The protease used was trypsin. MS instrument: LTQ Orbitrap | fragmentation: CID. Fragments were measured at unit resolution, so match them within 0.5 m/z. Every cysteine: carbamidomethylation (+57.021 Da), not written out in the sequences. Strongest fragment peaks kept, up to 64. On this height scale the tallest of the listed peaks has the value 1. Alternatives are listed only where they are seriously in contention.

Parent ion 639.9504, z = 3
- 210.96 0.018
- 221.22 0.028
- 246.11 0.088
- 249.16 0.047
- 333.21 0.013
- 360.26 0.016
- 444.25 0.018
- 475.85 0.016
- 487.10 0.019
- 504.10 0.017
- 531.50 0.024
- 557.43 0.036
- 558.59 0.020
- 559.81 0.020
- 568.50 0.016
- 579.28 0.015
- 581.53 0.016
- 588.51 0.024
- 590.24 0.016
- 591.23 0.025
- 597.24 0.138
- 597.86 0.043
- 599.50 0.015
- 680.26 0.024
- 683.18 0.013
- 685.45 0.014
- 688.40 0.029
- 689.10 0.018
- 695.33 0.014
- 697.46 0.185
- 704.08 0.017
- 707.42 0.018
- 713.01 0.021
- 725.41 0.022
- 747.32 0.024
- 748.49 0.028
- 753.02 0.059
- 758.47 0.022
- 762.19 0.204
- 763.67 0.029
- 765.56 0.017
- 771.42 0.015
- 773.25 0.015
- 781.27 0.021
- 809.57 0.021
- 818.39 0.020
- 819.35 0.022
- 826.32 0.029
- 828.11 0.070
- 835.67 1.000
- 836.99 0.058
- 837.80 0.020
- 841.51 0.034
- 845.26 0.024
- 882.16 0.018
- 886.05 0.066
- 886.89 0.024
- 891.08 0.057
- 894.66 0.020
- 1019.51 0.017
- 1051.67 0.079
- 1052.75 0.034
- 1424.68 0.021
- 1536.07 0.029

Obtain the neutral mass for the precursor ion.
M = (m/z − 1.00728) × 3 = 1916.829 Da.

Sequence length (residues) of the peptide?
16 residues.

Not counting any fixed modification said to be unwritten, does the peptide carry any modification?
No, none.

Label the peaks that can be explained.
246.11 is y2 +AR | 597.24 is y10^2 | 697.46 is y12^2 +EA | 762.19 is y13^2 +E | 835.67 is y14^2 +F | 557.43 is y14^3 | 886.05 is y15^2 +T | 249.16 is b2 +FT | 725.41 is b6 | 836.99 is b14^2 | 559.81 is y9-18^2 | 688.40 is y12-18^2 | 826.32 is y14-18^2 | 221.22 is a2

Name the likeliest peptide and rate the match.
FTFEEAGEECKTQDAR
Conf.: 0.99

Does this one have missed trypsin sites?
Total missed: 1 (after K11).

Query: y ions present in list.
y2, y10, y12, y13, y14 and y15.